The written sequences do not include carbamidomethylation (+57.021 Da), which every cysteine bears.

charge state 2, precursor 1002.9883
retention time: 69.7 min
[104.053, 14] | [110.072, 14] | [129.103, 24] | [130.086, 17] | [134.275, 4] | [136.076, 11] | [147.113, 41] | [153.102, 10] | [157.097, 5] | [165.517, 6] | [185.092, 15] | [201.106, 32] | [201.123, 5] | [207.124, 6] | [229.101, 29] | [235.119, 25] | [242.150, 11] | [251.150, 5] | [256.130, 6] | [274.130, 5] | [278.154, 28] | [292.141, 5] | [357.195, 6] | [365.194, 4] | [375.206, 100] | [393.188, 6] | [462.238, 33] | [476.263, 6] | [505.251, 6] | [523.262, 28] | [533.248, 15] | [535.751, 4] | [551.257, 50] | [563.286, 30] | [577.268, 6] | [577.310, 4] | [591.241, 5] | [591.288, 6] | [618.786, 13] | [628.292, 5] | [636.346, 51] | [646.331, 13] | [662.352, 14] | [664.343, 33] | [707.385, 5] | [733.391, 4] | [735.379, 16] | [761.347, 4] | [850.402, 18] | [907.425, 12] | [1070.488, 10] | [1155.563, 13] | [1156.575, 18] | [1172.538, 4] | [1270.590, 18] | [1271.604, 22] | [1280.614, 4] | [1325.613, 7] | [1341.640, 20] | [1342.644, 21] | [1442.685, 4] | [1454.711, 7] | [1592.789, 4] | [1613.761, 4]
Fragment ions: imm(M) (104.05) | imm(H) (110.07) | y1-H2O (129.10) | y1-NH3 (130.09) | imm(Y) (136.08) | y1 (147.11) | internal SP-CO (157.10) | internal SP (185.09) | internal PM-CO (201.11) | internal VT (201.12) | internal PH-CO (207.12) | internal PM (229.10) | internal PH (235.12) | internal HL (251.15) | internal TGP (256.13) | y2 (278.15) | internal GPH (292.14) | y3-H2O (357.20) | y3 (375.21) | internal TGPH (393.19) | y4 (462.24) | a6 (523.26) | b6-H2O (533.25) | b11^2+ (535.75) | b6 (551.26) | y5 (563.29) | b12-H2O^2+ (577.27) | internal PHLAN(deam)G (591.29) | b13-NH3^2+ (628.29) | a7 (636.35) | b7-H2O (646.33) | y6 (662.35) | b7 (664.34) | a8 (707.39) | y7 (733.39) | b8 (735.38) | b9 (850.40) | b10 (907.43) | b11 (1070.49) | y11 (1155.56) | y12 (1270.59) | y12 13C (1271.60) | b14-H2O (1325.61) | y13 (1341.64) | y13 13C (1342.64) | b15 (1442.69) | y14 (1454.71) | b17-NH3 (1613.76)
Match: ASTGPHLAN(deam)GYTTAVTSPMK
Est. probability: 99%
Mods: deamidation on N9
Calculated mass: 2003.9622 Da
Share of listed intensity explained: 89%
Bond coverage: 13 of 19
Precursor neutral mass: 2003.962 Da
Stretches of unproven order: A1-H6

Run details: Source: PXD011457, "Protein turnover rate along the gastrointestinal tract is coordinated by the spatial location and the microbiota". Sample organism: Mus musculus. Sample details: fraction: SAX fraction pH 11. The protease used was trypsin. Fragmentation used: HCD.